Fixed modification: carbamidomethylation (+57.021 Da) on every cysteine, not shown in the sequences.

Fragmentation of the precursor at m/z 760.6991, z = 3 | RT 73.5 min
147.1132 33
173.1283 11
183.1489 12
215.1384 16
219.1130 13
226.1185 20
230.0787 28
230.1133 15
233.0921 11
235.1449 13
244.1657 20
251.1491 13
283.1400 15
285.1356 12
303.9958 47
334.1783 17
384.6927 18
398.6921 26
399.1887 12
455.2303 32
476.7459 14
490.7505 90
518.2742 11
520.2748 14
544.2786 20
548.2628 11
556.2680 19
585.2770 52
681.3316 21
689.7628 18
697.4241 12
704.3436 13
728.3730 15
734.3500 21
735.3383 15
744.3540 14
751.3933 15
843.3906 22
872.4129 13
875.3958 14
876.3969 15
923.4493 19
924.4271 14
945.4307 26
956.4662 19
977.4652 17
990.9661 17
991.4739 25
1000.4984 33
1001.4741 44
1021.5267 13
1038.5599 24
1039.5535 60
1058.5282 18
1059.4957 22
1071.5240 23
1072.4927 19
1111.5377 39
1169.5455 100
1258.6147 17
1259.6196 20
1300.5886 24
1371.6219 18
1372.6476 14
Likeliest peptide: GNKPDFHLAMPAEQAESFYK
Match probability: 0.99
Modifications: none
Formula: C103H150N26O31S
Calculated mass: 2279.0681 Da
Precursor mass error: +3.2 ppm
Matched intensity: 44%
Cleavages seen: 10 of 19
From protein: D-aminoacyl-tRNA deacylase 1 (DTD1, Q2T9V8)
Observed mass: 2279.075 Da
Peaks accounted for: [(147.1132, "y1"), (251.1491, "internal-HL"), (283.1400, "b3-NH3"), (285.1356, "internal-FH"), (398.6921, "b7²⁺"), (455.2303, "b8²⁺"), (490.7505, "b9²⁺"), (544.2786, "y4"), (556.2680, "b10²⁺"), (585.2770, "y10²⁺"), (681.3316, "internal-PDFHLA"), (734.3500, "y13-NH3²⁺"), (744.3540, "y6"), (872.4129, "y7"), (876.3969, "y15-NH3²⁺"), (990.9661, "y17²⁺"), (991.4739, "y17²⁺+i"), (1072.4927, "y9"), (1111.5377, "b10"), (1169.5455, "y10"), (1300.5886, "y11"), (1371.6219, "y12")]

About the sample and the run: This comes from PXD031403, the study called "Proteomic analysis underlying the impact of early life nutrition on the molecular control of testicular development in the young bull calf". Organism of origin: Bos taurus. Sample details: material: testes parenchyma. Protein cleavage by trypsin. Run on Q Exactive, fragmented with HCD.